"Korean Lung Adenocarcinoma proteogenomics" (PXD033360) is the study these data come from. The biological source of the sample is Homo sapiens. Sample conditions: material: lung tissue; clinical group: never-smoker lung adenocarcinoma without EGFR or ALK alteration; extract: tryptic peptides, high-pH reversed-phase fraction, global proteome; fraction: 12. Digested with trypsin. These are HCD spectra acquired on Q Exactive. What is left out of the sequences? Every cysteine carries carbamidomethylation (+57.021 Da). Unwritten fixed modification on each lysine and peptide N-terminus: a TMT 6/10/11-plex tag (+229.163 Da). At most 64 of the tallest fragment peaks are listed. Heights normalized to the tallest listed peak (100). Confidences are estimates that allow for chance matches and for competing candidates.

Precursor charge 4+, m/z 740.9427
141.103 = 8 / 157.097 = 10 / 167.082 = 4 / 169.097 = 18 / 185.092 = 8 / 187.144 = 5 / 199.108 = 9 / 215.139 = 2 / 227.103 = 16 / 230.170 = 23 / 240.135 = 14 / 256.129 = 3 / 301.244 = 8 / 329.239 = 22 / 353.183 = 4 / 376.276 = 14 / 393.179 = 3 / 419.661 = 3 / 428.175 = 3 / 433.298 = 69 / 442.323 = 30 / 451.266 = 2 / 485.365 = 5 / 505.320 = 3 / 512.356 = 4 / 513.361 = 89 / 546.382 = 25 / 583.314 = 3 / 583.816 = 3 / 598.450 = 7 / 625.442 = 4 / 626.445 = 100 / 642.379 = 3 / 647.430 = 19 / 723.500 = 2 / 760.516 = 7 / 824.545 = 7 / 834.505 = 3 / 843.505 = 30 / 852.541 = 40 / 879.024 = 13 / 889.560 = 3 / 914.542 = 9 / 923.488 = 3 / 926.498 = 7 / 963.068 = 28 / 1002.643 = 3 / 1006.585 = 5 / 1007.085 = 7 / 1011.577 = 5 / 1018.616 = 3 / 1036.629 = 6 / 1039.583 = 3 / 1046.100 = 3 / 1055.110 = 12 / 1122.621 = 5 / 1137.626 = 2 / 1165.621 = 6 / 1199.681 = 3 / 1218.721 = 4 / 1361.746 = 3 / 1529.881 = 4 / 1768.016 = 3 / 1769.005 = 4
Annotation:
376.276: y1 +K
433.298: y2 +G
546.382: y3 +L
647.430: y4 +T
760.516: y5 +L
889.560: y6 +E
1002.643: y7 +L
1218.721: y9 +SE
843.505: y13²⁺
879.024: y14²⁺ +A
914.542: y15²⁺ +A
963.068: y16²⁺ +P
642.379: y16³⁺
1006.585: y17²⁺ +S
1055.110: y18²⁺ +P
329.239: b1 +V
442.323: b2 +L
513.361: b3 +A
626.445: b4 +L
723.500: b5 +P
852.541: b6 +E
1036.629: b8 +PS
834.505: y13-H2O²⁺
1046.100: y18-H2O²⁺
1018.616: b8-H2O
1199.681: b21-NH3²⁺
301.244: a1
485.365: a3
598.450: a4
824.545: a6
141.103: internal-PA-CO
157.097: internal-PS-CO
167.082: internal-PS-H2O
169.097: internal-PA
185.092: internal-PS
187.144: internal-TL-CO
199.108: internal-PT
215.139: internal-TL
227.103: internal-PE
240.135: internal-PAA
256.129: internal-SPA
353.183: internal-PSPA
230.170: cleaved tag
1007.085: y17²⁺ 13C
Plausible peptides:
- VLALPEPSPAAPTLRSELELTLGK: 99%
Mods: only the fixed ones
Precursor mass error: +1.8 ppm
Explained intensity: 91%
Bond coverage: 19 of 23
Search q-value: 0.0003
Source protein: Plectin (PLEC, Q15149)
Taxon: Homo sapiens
Observed mass: 2959.742 Da
Stretches of unproven order: P12-R15, S16-E17